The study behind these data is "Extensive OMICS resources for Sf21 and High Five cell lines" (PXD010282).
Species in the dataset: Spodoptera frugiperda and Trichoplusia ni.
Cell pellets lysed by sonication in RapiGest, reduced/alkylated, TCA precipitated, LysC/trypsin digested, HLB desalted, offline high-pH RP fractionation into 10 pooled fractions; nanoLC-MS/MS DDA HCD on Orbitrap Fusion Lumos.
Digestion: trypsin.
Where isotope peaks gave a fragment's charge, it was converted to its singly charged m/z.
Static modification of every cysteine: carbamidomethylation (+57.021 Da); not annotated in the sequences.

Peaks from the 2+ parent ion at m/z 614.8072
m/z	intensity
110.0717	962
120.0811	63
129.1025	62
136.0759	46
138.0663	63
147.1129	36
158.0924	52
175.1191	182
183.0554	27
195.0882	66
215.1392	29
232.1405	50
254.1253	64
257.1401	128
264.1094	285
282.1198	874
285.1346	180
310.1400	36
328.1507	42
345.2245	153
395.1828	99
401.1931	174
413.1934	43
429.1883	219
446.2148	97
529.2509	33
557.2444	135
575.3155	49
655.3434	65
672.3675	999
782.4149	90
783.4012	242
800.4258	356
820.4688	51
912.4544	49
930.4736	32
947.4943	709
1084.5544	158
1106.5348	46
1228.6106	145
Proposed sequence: SGHFQPTELGR (0.99)
Chemical formula: C53H81N17O17
Ion assignments: 175.1191 = y_1, 232.1405 = y_2, 345.2245 = y_3, 575.3155 = y_5, 672.3675 = y_6, 800.4258 = y_7, 947.4943 = y_8, 1084.5544 = y_9, 282.1198 = b_3, 429.1883 = b_4, 557.2444 = b_5, 158.0924 = y_1-NH3, 655.3434 = y_6-NH3, 782.4149 = y_7-H2O, 783.4012 = y_7-NH3, 930.4736 = y_8-NH3, 264.1094 = b_3-H2O, 254.1253 = a_3, 401.1931 = a_4, 529.2509 = a_5, 1228.6106 = p, 195.0882 = internal GH, 257.1401 = internal HF-CO, 285.1346 = internal HF, 310.1400 = internal PTE-H2O, 328.1507 = internal PTE, 413.1934 = internal HFQ, 110.0717 = Imm-H, 120.0811 = Imm-F